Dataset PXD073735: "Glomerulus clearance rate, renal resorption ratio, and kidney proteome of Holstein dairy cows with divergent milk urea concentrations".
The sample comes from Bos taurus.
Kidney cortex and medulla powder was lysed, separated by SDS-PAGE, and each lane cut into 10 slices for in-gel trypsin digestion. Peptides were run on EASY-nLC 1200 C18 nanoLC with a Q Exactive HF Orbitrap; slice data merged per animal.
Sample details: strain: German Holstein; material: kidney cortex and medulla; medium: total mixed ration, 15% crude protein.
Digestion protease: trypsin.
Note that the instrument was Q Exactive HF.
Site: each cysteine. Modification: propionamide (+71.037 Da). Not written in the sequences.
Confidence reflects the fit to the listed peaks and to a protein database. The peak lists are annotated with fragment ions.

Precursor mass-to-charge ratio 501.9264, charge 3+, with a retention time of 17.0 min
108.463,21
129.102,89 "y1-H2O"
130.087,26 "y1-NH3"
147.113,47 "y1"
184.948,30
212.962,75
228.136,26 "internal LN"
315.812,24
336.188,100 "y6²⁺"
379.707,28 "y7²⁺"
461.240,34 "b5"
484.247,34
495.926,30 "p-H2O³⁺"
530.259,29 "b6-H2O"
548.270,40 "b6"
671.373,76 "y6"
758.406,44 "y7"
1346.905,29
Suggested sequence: KSSTGSPTSPLNAEK
Confidence in the match: 0.90
Elemental formula: C62H106N18O25; Precursor error: -0.2 ppm; Matched intensity: 73%; Bond coverage: 5 of 14; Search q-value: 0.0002